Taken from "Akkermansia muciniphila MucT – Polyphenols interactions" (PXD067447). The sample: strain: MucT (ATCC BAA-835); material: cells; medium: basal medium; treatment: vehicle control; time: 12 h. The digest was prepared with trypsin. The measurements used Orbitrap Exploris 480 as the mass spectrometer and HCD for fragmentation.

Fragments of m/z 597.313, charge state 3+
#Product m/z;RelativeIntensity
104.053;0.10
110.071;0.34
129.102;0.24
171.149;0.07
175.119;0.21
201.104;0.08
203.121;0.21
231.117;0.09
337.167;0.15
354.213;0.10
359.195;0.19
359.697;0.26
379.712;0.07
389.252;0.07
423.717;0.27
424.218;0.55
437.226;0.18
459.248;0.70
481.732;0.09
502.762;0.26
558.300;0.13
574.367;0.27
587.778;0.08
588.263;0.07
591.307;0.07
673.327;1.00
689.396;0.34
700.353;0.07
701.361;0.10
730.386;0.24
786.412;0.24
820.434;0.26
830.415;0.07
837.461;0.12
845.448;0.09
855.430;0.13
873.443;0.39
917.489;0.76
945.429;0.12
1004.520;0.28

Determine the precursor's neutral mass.
Subtract 1.00728 from the m/z and multiply the result by 3: 1788.917 Da.

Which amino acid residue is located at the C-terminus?
That is arginine (R).

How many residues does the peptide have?
Number of residues: 16.

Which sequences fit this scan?
TRTAQDISPMDGKTLR
Confidence in the match: firm, 99%

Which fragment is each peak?
immonium M	104.053
y1	175.119
b6(2+)	337.167
y3	389.252
b8(2+)	437.226
y8(2+)	459.248
y9(2+)	502.762
b5	558.300
y5	574.367
prec-H2O(3+)	591.307
b6	673.327
y6	689.396
b7	786.412
y7	820.434
a8	845.448
b8-H2O	855.430
b8	873.443
y8	917.489
y9	1004.520

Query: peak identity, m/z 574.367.
m/z 574.367 is due to y5, that is, the last 5 residues (GKTLR), charge 1+.

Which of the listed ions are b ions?
b5, b6, b7 and b8.

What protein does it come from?
Cysteine--tRNA ligase (cysS, B2UQX2), residues 9 to 24.